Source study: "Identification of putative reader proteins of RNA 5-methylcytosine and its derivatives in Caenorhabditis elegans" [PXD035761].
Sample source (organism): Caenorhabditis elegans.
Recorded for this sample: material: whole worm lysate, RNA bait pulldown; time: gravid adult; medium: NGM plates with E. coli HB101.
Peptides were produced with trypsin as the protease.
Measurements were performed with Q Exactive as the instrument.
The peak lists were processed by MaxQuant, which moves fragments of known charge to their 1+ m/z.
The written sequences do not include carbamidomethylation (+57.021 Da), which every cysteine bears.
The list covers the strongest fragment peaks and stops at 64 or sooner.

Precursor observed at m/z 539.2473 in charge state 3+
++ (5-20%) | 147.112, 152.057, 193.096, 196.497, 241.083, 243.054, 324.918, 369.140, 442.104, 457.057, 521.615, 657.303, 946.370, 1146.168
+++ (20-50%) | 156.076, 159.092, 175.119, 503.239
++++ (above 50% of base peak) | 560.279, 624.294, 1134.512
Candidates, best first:
1) [-17.0265]-QEQLENYMEHRR [fairly confident]
Calculated mass: 1614.7209 Da | Backbone bonds with an ion: 5 of 11 | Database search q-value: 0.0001
Peak labels: 175.119 [y1], 241.083 [b2], 369.140 [b3], 503.239 [y7++], 624.294 [y9++], 1134.512 [y8]